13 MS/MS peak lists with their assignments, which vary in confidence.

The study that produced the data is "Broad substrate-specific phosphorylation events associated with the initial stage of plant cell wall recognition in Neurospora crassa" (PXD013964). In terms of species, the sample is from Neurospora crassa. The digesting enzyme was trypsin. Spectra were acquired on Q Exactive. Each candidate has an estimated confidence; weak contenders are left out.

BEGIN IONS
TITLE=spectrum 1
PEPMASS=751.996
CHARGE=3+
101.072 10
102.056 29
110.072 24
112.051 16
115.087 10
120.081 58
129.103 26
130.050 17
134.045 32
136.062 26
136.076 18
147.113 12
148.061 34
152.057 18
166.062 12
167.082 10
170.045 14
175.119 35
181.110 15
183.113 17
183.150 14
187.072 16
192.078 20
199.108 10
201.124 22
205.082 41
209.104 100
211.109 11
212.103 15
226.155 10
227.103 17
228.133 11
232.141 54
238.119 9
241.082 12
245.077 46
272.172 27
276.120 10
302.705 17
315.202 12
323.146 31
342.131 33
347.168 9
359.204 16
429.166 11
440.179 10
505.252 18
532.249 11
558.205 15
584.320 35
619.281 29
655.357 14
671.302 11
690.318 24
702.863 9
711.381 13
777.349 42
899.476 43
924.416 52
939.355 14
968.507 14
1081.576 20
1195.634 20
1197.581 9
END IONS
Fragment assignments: y1 (175.119); y2 (232.141); y3 (347.168); y5 (532.249); y6 (619.281); y7 (690.318); y8 (777.349); y9 (924.416); b8-H2O (939.355); a1 (102.056); int STS (276.120); imm Q (101.072); imm F (120.081)
Peptide: ERS[Phospho]QSTSTVSSVFSASNADGR with an M+1 precursor [unlikely]; else ERSQS[Phospho]TSTVSSVFSASNADGR with an M+1 precursor [unlikely]; else ERSQST[Phospho]STVSSVFSASNADGR with an M+1 precursor [unlikely]; else ERSQSTS[Phospho]TVSSVFSASNADGR with an M+1 precursor [unlikely]

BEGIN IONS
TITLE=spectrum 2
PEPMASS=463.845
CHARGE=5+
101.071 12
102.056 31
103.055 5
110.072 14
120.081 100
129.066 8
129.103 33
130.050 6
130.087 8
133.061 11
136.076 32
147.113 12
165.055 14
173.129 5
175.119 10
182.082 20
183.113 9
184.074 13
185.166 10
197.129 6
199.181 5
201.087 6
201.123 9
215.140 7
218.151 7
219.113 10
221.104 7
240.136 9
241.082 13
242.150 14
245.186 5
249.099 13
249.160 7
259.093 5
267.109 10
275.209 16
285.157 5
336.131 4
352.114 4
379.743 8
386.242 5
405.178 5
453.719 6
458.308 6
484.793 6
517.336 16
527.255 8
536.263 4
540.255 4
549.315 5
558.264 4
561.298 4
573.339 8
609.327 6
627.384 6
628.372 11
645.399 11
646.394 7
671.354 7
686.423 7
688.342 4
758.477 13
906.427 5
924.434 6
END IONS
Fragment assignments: y1 (147.113); y2 (275.209); y4 (517.336); y5 (645.399); y6 (758.477); y6(2+) (379.743); b2 (267.109); b8 (924.434); b9(2+) (536.263); y1-H2O (129.103); y1-NH3 (130.087); y3-H2O (386.242); y5-H2O (627.384); y5-NH3 (628.372); y8-H2O(2+) (484.793); y9-H2O(2+) (549.315); b2-H2O (249.099); b3-H2O (336.131); b8-H2O (906.427); b8-H2O(2+) (453.719); b9-H2O(2+) (527.255); a1 (102.056); int EA (201.087); int EE-H2O (241.082); int LQ (242.150); int EE (259.093); int EFQ (405.178); imm Q (101.071); imm H (110.072); imm F (120.081)
Peptide: EHSKLEAEFQEEVLQLEKK with an M+1 precursor [probable]

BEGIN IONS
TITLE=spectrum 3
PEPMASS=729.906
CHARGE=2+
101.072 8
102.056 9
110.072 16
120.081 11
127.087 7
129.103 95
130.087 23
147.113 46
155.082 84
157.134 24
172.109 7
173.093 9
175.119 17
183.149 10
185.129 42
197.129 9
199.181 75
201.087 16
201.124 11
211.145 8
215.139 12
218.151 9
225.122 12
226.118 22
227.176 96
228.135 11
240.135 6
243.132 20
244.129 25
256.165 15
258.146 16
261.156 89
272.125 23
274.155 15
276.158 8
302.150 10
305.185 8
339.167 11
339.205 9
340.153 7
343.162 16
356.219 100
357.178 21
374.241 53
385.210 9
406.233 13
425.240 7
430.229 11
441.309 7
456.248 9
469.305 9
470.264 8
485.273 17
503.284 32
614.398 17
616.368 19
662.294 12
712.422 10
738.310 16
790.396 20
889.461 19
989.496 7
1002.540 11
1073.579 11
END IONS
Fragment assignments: y1 (147.113); y2 (276.158); y5 (662.294); y6 (790.396); y7 (889.461); y8 (1002.540); y9 (1073.579); b2 (185.129); b3 (256.165); b4 (385.210); b5 (456.248); y1-H2O (129.103); y1-NH3 (130.087); y2-H2O (258.146); a2 (157.134); imm Q (101.072); imm E (102.056)
Peptide: LAAEALVKEQEEK with an M+1 precursor [probable]

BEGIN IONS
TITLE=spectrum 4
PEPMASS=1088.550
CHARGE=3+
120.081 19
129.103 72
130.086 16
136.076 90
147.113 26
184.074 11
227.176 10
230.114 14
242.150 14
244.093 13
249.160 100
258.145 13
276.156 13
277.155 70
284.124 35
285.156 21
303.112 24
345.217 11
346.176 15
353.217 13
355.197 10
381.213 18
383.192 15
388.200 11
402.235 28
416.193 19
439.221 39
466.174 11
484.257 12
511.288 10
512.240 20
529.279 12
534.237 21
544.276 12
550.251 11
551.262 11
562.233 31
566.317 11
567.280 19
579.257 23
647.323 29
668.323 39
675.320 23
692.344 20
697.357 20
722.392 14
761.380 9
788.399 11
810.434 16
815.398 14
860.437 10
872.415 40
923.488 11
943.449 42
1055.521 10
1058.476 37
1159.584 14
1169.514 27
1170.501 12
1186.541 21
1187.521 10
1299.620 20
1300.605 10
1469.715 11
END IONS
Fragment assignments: y1 (147.113); y2 (276.156); y3 (439.221); y4 (567.280); y5 (668.323); y6 (815.398); y7 (872.415); y8 (943.449); y9 (1058.476); y10 (1186.541); y11 (1299.620); y13 (1469.715); b2 (277.155); b5 (579.257); b6 (692.344); b9 (1055.521); y1-H2O (129.103); y1-NH3 (130.086); y2-H2O (258.145); y4-NH3 (550.251); y10-NH3 (1169.514); b5-NH3 (562.233); b6-NH3 (675.320); b7-NH3 (788.399); a2 (249.160); a5 (551.262); int LL (227.176); int TQ (230.114); int LQ (242.150); int QD (244.093); int PAD (284.124); int GNL (285.156); int MGN (303.112); int PADV (383.192); int MGNL (416.193); int YMGN (466.174); imm F (120.081); imm Y (136.076)
Peptide: IYMGNLLYSVKPADVEGLLQDAGFTQYEK with an M+1 precursor [confident]

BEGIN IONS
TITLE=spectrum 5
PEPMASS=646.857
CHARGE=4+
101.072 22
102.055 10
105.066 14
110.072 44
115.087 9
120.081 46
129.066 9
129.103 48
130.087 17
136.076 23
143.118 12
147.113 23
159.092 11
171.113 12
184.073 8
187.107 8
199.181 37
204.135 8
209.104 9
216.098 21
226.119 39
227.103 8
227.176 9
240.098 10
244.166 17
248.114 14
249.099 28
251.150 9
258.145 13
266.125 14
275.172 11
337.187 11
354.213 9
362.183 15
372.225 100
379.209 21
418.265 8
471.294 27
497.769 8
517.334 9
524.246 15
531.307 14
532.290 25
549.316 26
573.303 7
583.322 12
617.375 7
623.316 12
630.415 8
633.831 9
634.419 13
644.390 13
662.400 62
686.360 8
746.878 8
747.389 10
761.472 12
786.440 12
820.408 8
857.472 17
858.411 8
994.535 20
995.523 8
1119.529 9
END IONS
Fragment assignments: y1 (147.113); y2 (275.172); y3 (372.225); y4 (471.294); y7 (786.440); y8 (857.472); y9 (994.535); y9(2+) (497.769); b2 (266.125); b3 (379.209); b5 (549.316); b6 (662.400); b7 (761.472); y1-H2O (129.103); y1-NH3 (130.087); y2-NH3 (258.145); y3-H2O (354.213); b2-H2O (248.114); b2-NH3 (249.099); b3-NH3 (362.183); b5-H2O (531.307); b5-NH3 (532.290); b6-H2O (644.390); a1 (101.072); int LG-CO (143.118); int LG (171.113); int VS (187.107); int IL-CO (199.181); int HA (209.104); int SQ (216.098); int PQ (226.119); int IL (227.176); int HI (251.150); imm E (102.055); imm H (110.072)
Peptide: QHILGLVSQQEEIIHASLDVPQK with an M+2 precursor [confident]

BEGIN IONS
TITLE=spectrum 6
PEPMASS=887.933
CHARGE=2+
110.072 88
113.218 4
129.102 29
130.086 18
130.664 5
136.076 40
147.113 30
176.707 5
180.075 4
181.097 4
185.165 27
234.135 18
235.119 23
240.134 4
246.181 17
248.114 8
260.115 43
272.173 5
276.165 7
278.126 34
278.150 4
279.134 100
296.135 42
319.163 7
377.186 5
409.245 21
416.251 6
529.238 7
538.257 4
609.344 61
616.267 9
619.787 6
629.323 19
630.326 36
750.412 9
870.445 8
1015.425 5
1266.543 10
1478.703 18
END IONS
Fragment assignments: y1 (147.113); y2 (246.181); y3 (409.245); y8 (750.412); b3 (296.135); b13 (1266.543); y1-H2O (129.102); y1-NH3 (130.086); b3-H2O (278.126); int HP (235.119); imm H (110.072); imm Y (136.076)
Peptide: ASHPTLC[Carbamidomethyl]EQGAGGVYVK with an M+1 precursor [probable]

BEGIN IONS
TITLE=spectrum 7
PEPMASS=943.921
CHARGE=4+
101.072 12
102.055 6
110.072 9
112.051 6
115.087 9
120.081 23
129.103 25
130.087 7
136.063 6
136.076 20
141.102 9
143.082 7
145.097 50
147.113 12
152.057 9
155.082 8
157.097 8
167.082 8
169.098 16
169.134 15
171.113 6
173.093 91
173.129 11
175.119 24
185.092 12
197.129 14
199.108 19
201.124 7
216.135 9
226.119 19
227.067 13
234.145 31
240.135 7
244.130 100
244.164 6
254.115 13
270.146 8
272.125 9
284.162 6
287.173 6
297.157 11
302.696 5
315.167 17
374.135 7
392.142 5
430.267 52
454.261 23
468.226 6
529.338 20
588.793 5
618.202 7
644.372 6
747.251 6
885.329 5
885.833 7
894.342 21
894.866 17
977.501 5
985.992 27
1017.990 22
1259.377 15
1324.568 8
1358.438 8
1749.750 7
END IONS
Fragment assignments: y1 (175.119); y18(2+) (1017.990); b2 (173.093); b3 (244.130); b4 (315.167); y18-CH4SO(2+) (985.992); b2-H2O (155.082); b3-H2O (226.119); b4-H2O (297.157); a2 (145.097); a3 (216.135); a4 (287.173); int AAP (240.135); int PSS-H2O (254.115); int PSS (272.125); imm Q (101.072); imm E (102.055); imm H (110.072); imm Y (136.076)
Peptide: TAAAPSSYYSAQGYHT[Phospho]PPRGQPSSSLYNVM[Oxidation]SNER with an M+2 precursor [unlikely]; else TAAAPSS[Phospho]YYSAQGYHTPPRGQPSSSLYNVM[Oxidation]SNER with an M+2 precursor [unlikely]; else TAAAPSSYYS[Phospho]AQGYHTPPRGQPSSSLYNVM[Oxidation]SNER with an M+2 precursor [unlikely]; else TAAAPS[Phospho]SYYSAQGYHTPPRGQPSSSLYNVM[Oxidation]SNER with an M+2 precursor [unlikely]

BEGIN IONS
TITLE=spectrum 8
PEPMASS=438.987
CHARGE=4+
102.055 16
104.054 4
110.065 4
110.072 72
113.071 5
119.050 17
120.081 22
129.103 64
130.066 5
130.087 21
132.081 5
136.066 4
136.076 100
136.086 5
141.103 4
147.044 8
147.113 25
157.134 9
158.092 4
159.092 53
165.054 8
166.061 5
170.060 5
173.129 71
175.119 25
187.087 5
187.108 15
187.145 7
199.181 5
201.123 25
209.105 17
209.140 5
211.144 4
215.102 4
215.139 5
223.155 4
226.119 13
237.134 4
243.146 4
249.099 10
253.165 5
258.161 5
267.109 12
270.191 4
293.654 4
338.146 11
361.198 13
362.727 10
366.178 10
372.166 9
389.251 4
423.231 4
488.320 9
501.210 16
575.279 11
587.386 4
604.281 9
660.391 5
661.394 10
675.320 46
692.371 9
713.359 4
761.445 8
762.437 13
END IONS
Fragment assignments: y1 (147.113); y3 (389.251); y4 (488.320); y5 (587.386); y6(2+) (362.727); b3 (372.166); b4 (501.210); y1-H2O (129.103); y1-NH3 (130.087); int AHE (338.146); int VEH (366.178); imm E (102.055); imm H (110.072); imm Y (136.076); imm W (159.092)
Peptide: YAHEIWVEHVVNKK with an M+1 precursor [probable]

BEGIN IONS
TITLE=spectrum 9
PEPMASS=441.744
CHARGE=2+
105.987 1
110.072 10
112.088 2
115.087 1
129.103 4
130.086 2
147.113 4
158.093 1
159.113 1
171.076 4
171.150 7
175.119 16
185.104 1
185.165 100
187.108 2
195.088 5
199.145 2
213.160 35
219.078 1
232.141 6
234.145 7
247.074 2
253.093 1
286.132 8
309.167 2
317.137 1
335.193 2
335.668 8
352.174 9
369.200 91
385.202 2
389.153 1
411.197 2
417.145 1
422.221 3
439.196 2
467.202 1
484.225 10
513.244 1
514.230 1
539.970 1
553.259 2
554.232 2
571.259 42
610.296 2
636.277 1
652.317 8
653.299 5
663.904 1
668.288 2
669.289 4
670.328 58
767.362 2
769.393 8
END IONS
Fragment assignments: y1 (175.119); y2 (232.141); y3 (369.200); y4 (484.225); y5 (571.259); y5(2+) (286.132); y6 (670.328); y6(2+) (335.668); y7 (769.393); y7(2+) (385.202); b2 (213.160); y1-NH3 (158.093); y3-NH3 (352.174); y4-NH3 (467.202); y5-NH3 (554.232); y6-H2O (652.317); y6-NH3 (653.299); a2 (185.165); int VS-CO (159.113); int VV-CO (171.150); int VS (187.108); int HG (195.088); int VV (199.145); int DH (253.093); int VSDH (439.196); imm H (110.072); imm R-NH3 (112.088)
Peptide: LVVSDHGR [confident]

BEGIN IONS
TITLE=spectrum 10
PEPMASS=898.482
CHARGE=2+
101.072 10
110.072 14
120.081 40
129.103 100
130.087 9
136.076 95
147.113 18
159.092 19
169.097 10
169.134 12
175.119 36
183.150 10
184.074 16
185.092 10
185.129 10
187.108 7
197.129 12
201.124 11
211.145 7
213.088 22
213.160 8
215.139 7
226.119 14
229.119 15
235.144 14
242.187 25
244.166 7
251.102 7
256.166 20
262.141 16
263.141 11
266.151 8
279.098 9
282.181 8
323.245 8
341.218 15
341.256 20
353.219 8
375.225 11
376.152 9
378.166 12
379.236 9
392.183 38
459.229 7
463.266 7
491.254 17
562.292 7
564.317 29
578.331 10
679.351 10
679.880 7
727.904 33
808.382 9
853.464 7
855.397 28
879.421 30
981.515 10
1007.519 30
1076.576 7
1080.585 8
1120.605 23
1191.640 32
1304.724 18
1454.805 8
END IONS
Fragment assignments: y1 (175.119); y4 (564.317); y5 (679.351); y6 (808.382); y7 (879.421); y8 (1007.519); y9 (1120.605); y10 (1191.640); y11 (1304.724); b2 (229.119); b3 (392.183); b4 (491.254); a2 (201.124); int DYV (378.166); imm F (120.081); imm Y (136.076)
Peptide: LDYVLALKAEDFLER with an M+1 precursor [confident]

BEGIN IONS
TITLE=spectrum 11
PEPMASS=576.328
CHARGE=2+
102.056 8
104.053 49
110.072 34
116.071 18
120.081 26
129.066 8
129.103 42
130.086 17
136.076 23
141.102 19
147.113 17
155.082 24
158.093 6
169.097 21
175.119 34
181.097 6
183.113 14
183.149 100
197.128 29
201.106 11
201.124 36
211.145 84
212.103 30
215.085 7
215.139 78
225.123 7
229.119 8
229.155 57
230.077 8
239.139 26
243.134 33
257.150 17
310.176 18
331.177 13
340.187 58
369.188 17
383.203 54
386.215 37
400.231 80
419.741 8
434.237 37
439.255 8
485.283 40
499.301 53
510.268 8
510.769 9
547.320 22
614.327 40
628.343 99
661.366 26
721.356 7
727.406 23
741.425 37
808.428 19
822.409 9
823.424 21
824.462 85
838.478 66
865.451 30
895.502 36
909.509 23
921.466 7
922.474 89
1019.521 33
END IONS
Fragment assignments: y1 (175.119); y4 (386.215); y5 (485.283); y6 (614.327); y7 (727.406); y8 (824.462); y9 (895.502); b2 (257.150); y1-NH3 (158.093); y4-NH3 (369.188); b2-H2O (239.139); b3-H2O (310.176); a1 (116.071); a2 (229.155); int PGG (212.103); int PIE (340.187); int PIEV (439.255); imm E (102.056)
Peptide: E[Methyl]IAPIEVPGGR [possible]; else EIAPIE[Methyl]VPGGR [unlikely]

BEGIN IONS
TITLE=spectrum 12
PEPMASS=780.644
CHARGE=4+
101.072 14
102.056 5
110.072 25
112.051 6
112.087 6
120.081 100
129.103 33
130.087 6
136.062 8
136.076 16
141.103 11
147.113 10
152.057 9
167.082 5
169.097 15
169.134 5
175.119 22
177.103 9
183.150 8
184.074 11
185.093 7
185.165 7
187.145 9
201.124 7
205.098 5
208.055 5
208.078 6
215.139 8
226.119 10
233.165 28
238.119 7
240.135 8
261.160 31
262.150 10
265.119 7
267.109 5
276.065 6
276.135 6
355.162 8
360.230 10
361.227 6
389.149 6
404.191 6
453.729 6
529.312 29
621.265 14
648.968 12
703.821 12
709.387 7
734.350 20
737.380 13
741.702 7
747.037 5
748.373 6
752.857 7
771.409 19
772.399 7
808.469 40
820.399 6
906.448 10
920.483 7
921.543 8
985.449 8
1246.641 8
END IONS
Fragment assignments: y1 (175.119); y2 (262.150); y5 (529.312); y8 (906.448); y8(2+) (453.729); y14(2+) (820.399); b2 (261.160); b3 (360.230); b6 (748.373); y8-H3PO4 (808.469); y14-H3PO4(2+) (771.409); a2 (233.165); int PA-CO (141.103); int PA (169.097); int GF-CO (177.103); int IT-CO (187.145); int GF (205.098); int IT (215.139); int PQ (226.119); int EH (267.109); int DC[Carbamidomethyl] (276.065); int FQ (276.135); int PQE (355.162); int IDC[Carbamidomethyl] (389.149); int PQEHE (621.265); int PQEHEI (734.350); imm Q (101.072); imm E (102.056); imm H (110.072); imm R-NH3 (112.087); imm F (120.081)
Peptide: FLVIDC[Carbamidomethyl]ITGFQALPQEHEIPLS[Phospho]PAVSR with an M+2 precursor [probable]

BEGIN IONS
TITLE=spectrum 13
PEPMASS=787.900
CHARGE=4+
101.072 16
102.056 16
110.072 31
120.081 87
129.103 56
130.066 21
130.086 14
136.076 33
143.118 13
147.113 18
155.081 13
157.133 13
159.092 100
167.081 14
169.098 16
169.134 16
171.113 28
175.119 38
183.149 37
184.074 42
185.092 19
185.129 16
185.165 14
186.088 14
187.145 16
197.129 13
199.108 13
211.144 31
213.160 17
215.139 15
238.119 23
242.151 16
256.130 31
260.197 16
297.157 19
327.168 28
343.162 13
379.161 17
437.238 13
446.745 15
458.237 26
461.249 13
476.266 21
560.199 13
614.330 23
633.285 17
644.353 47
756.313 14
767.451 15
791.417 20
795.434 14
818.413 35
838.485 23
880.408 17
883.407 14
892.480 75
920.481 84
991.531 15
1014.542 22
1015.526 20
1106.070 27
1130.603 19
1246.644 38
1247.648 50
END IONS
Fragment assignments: y1 (147.113); y2 (260.197); y7 (795.434); y8 (892.480); y8(2+) (446.745); y9 (991.531); b2 (215.139); b7 (818.413); b8(2+) (458.237); b9 (1014.542); b14(2+) (880.408); y1-H2O (129.103); y1-NH3 (130.086); b2-H2O (197.129); a2 (187.145); int WEED (560.199); int PTTGFE (633.285); imm E (102.056); imm H (110.072); imm F (120.081); imm W (159.092)
Peptide: TIHHSLEPVWEEDWIVANVPTTGFELK with an M+1 precursor [likely]; else TIHHSLEPVWEEDWIVAN[Deamidated]VPTTGFELK [unlikely]